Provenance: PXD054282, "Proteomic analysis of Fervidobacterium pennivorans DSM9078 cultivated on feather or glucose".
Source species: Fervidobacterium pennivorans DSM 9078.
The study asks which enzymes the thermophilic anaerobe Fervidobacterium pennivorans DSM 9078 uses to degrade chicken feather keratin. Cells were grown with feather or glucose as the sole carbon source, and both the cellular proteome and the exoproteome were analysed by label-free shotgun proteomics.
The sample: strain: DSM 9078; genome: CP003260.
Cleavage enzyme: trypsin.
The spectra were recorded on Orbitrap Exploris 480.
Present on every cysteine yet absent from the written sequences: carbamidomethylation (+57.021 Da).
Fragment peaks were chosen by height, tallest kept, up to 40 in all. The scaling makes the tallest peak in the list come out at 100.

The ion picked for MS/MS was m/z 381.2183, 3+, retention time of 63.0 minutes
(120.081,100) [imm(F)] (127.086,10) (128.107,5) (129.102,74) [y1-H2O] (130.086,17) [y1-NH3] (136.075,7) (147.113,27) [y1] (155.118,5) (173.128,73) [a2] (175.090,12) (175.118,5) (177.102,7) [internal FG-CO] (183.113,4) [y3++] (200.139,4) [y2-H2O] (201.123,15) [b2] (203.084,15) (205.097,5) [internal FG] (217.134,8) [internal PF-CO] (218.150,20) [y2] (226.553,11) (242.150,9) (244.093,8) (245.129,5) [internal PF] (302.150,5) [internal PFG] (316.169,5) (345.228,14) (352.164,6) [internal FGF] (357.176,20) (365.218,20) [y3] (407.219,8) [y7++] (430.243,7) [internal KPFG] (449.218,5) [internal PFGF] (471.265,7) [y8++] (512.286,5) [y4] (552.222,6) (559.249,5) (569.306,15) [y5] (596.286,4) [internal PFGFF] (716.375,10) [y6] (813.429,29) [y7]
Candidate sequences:
1. SIKPFGFFAK (0.99)
Modifications: none
Chemical formula: C58H84N12O12
Precursor error: -0.1 ppm
Termini: one end was not made by the enzyme
Stretches of unproven order: S1-I2